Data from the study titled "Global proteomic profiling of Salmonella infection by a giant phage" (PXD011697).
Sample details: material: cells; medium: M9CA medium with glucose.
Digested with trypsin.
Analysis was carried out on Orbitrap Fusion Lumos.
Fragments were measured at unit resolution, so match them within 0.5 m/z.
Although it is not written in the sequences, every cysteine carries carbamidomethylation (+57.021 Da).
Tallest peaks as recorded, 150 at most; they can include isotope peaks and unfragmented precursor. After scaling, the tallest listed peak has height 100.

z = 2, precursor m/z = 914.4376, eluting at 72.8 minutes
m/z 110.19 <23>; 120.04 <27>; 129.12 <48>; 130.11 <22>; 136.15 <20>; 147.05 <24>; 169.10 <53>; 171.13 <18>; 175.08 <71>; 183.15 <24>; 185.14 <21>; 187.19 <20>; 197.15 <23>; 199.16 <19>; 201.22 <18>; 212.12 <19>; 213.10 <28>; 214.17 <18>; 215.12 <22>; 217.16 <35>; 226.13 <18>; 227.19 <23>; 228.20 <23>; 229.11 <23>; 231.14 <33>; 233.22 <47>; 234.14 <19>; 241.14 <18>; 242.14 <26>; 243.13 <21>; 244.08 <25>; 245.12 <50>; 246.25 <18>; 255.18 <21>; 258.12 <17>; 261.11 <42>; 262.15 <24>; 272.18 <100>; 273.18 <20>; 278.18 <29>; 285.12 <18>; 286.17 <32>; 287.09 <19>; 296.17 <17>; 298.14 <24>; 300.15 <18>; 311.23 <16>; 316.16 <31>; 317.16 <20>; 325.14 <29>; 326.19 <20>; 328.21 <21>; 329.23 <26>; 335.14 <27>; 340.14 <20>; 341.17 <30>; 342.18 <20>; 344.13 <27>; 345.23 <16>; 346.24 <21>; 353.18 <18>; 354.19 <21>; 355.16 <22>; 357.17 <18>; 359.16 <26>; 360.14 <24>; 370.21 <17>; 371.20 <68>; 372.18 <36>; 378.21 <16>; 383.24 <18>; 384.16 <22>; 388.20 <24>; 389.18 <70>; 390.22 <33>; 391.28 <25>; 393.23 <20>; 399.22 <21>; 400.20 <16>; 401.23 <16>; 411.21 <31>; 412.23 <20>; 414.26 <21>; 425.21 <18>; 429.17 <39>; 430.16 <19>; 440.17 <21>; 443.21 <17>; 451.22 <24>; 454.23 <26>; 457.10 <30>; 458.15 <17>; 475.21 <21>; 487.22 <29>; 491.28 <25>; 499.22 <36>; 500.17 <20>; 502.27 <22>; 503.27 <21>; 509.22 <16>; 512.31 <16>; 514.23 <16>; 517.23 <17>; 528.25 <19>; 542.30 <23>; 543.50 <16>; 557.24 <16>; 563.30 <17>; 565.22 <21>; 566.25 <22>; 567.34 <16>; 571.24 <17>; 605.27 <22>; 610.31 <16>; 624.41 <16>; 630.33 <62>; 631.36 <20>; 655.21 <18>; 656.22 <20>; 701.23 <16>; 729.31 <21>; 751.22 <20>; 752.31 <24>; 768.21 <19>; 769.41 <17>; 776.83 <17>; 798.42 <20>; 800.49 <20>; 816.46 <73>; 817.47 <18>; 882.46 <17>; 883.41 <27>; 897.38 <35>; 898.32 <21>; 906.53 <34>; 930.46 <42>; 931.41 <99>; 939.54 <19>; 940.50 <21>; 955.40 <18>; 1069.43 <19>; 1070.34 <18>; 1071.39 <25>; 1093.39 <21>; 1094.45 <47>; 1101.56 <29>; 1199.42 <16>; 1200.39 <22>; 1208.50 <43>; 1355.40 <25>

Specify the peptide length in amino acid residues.
Peptide length = 15 residues.

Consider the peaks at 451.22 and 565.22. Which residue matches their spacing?
The residue matching the gap of 114.00 is asparagine (N), residue mass 114.04.

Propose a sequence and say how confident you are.
M[Oxidation]LQLQENGFSVNFER (high, 99%)

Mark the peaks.
175.08 -> y1 | 389.18 -> b3 | 371.20 -> b3-H2O | 630.33 -> b5 | 233.22 -> a2 | 930.46 -> b8 | 261.11 -> b2 | 286.17 -> y2-H2O | 451.22 -> y3 | 502.27 -> b4 | 565.22 -> y4 | 631.36 -> b5 13C | 1069.43 -> y9 | 955.40 -> y8

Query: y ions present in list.
y1, y3, y4, y8 and y9.

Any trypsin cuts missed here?
No missed cleavages.